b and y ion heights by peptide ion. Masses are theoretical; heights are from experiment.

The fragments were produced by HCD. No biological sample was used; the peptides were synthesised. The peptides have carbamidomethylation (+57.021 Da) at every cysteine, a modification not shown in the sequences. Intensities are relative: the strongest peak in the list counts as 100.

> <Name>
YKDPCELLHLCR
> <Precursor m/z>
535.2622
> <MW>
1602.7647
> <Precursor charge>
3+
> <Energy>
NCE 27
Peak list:
599.297=100.00 y9(2+),
656.810=97.12 y10(2+),
585.293=21.42 y4,
292.166=18.57 b2,
407.193=17.14 b3,
720.858=14.28 y11(2+),
448.234=10.00 y3,
698.377=10.00 y5,
550.771=8.57 y8(2+),
293.150=7.14 y4(2+),
335.150=4.28 y2,
811.461=4.28 y6,
940.503=4.28 y7,
349.692=2.86 y5(2+),
406.234=2.86 y6(2+),
578.776=2.86 b9(2+),
793.319=2.86 b6,
906.403=2.86 b7,
1019.487=2.86 b8,
175.119=1.43 y1,
453.705=1.43 b7(2+),
1100.534=1.43 y8

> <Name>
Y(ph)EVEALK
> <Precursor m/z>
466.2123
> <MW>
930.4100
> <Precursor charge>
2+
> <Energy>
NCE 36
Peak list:
147.113=100.00 y1,
373.080=68.02 b2,
559.345=64.99 y5,
260.197=62.99 y2,
331.234=60.99 y3,
460.277=50.98 y4,
688.388=23.00 y6,
472.148=8.00 b3,
601.191=2.00 b4

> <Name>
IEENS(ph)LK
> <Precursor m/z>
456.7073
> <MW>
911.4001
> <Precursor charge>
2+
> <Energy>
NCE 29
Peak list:
799.323=100.00 y6,
147.113=79.00 y1,
243.134=66.02 b2,
670.281=39.99 y5,
260.197=34.01 y2,
541.238=23.00 y4

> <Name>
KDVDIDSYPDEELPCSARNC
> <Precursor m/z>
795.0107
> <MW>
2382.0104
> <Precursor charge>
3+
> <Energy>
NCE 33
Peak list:
864.345=100.00 y7,
432.676=43.99 y7(2+),
936.431=21.00 b8,
767.292=20.00 y6,
607.262=17.00 y5,
686.336=8.00 b6,
773.368=8.00 b7,
179.048=7.00 y1,
571.309=7.00 b5,
977.429=6.00 y8,
520.230=5.00 y4,
449.193=4.00 y3,
458.225=4.00 b4,
1148.511=4.00 b10,
1406.596=4.00 b12,
489.218=3.00 y8(2+),
244.129=2.00 b2,
293.091=2.00 y2,
343.198=2.00 b3,
1106.472=2.00 y9,
1277.553=2.00 b11,
639.280=1.00 b11(2+)